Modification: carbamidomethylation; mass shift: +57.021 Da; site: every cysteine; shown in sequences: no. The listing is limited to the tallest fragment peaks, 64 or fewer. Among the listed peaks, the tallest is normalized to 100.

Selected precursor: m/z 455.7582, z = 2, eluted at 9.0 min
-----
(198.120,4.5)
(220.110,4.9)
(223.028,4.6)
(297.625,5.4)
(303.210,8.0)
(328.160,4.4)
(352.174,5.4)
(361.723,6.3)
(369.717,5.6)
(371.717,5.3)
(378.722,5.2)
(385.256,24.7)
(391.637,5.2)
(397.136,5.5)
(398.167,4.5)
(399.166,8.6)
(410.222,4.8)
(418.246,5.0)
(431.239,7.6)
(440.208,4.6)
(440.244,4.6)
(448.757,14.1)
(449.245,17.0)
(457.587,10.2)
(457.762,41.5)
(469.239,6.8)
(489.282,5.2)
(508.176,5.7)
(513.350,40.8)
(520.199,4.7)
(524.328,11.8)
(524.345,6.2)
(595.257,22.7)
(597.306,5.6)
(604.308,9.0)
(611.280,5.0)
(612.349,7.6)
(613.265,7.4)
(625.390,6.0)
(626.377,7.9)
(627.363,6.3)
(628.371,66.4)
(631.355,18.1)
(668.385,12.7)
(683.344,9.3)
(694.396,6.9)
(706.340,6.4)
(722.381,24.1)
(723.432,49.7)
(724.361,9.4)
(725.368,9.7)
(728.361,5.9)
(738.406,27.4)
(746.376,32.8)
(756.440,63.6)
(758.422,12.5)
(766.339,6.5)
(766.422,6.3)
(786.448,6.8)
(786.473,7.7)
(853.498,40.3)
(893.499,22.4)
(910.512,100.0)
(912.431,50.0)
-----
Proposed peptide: GPQDKPLR
Confidence: near certain, 99%
PTMs: none
Mass error: -1.5 ppm
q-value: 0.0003
Protein: histidine kinase (CCNA_02853, A0A0H3CAV5)
Residues: 136-143
Order not fixed by the main ion series: P6-R8
Fragment matches: 385.256 is y3 | 513.350 is y4 | 628.371 is y5 | 756.440 is y6 | 378.722 is y6^2 | 853.498 is y7 | 398.167 is b4 | 369.717 is y6-H2O^2 | 418.246 is y7-H2O^2 | 910.512 is precursor | 469.239 is internal PQDK

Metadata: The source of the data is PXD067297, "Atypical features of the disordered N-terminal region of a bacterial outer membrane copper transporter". Taxon: Caulobacter vibrioides NA1000. Recorded for this sample: strain: NA1000; medium: PYE. For digestion, trypsin was used. The mass spectrometer was timsTOF Pro.